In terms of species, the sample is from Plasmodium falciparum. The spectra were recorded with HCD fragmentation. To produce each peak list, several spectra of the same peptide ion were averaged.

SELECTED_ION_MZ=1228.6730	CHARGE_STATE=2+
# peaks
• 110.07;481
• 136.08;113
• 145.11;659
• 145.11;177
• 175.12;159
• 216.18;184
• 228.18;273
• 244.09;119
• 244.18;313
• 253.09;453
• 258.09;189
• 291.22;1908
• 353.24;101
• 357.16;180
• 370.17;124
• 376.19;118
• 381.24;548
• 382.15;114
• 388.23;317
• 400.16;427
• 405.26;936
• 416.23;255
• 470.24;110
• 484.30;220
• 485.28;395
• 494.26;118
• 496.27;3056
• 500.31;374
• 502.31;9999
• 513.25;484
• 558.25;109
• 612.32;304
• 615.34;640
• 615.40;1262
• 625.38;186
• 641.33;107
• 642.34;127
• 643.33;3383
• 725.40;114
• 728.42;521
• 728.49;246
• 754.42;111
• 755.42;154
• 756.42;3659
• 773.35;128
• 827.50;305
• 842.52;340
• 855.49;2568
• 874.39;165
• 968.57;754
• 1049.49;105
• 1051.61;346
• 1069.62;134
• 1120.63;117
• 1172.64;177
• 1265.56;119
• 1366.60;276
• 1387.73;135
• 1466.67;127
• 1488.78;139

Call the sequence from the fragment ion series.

Precursor: m/z 1228.6730; charge: 2+; neutral mass: 2455.331 Da.

y ions read from the C-terminal end; the starting point is water plus a proton (19.018):
y1 291.22: +272.20 = K(+144.10)
y2 405.26: +114.04 = N
y3 502.31: +97.05 = P
y4 615.40: +113.09 = L/I
y5 728.49: +113.09 = L/I
y6 842.52: +114.03 = N
y 1172.64: +330.12 = an open gap
y 1387.73: +215.09 = possibly N + T, or Q + S
y 1488.78: +101.05 = T
Mass difference, last y ion to MH+: 967.56 = an open gap

b ions read from the N-terminal end; the starting point is a proton (1.007):
b1 244.18: +243.17 = V with the terminal +144.10
b2 381.24: +137.06 = H
b3 496.27: +115.03 = D
b4 643.33: +147.06 = F
b5 756.42: +113.09 = L/I
b6 855.49: +99.07 = V
b7 968.57: +113.08 = L/I
b8 1069.62: +101.05 = T

What the steps support is (+144.10)-VHDFLVLT<gap 215.09><gap 330.12>NLLPNK(+144.10); they leave the rest open. Any L could be I.

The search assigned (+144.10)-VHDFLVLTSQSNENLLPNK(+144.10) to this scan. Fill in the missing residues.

215.09: SQ, 215.091 by calculation
330.12: SNE, 330.118 by calculation
Its calculated mass is 2455.331 Da, and the precursor gives 2455.331.

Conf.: near certain
Peak labels: immonium H 110.07; tag ion 145.11; a1 216.18; int NE 244.09; b1 244.18; int HD 253.09; y1 291.22; a2 353.24; int DFL 376.19; b2 381.24; y2-NH3 388.23; int HDF 400.16; y2 405.26; y3-H2O 484.30; y3-NH3 485.28; b3 496.27; y3 502.31; int HDFL 513.25; a4 615.34; y4 615.40; y10-NH3 2+ 642.34; b4 643.33; a5 728.42; y5 728.49; b5 756.42; a6 827.50; y6 842.52; b6 855.49; b7 968.57; b8-H2O 1051.61; b8 1069.62; y9 1172.64; y11 1387.73; y12 1488.78